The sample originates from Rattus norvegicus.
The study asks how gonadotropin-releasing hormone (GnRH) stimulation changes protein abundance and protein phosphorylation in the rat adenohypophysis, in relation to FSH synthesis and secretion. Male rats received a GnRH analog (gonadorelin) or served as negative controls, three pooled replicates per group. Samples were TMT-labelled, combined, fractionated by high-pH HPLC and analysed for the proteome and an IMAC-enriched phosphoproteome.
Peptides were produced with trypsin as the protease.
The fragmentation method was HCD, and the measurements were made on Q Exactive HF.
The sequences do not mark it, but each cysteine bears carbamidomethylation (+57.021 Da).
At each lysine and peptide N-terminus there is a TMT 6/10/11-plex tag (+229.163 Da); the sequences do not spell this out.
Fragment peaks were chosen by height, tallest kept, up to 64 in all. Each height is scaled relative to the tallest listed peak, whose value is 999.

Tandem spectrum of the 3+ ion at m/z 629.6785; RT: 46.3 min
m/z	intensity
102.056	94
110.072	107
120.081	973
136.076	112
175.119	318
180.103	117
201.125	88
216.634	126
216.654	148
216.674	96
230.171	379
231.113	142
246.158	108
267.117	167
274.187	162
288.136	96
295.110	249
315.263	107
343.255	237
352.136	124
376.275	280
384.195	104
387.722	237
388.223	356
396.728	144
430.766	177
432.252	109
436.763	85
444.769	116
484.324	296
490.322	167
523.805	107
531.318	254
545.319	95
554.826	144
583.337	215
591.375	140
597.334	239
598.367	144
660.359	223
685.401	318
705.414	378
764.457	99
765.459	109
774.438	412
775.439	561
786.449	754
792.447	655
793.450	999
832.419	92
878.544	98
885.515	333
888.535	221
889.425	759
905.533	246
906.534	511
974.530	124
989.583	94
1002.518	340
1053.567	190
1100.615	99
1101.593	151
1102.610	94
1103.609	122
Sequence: AMVEN[Deamidated]GGLVTSNPLRV (probable, 95%)
Formula: C78[13C]4H140N21[15N]O26S
Mass error: +0.1 ppm
Cleavages seen: 11 of 15
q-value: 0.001
Protein: Very long-chain specific acyl-CoA dehydrogenase, mitochondrial (Acadvl, P45953)
Labelled peaks:
* 274.187 = y2
* 484.324 = y4
* 598.367 = y5
* 685.401 = y6
* 786.449 = y7
* 885.515 = y8
* 432.252 = b2
* 531.318 = b3
* 660.359 = b4
* 832.419 = b6
* 889.425 = b7
* 1002.518 = b8
* 1101.593 = b9
* 102.056 = immonium E
* 230.171 = intact tag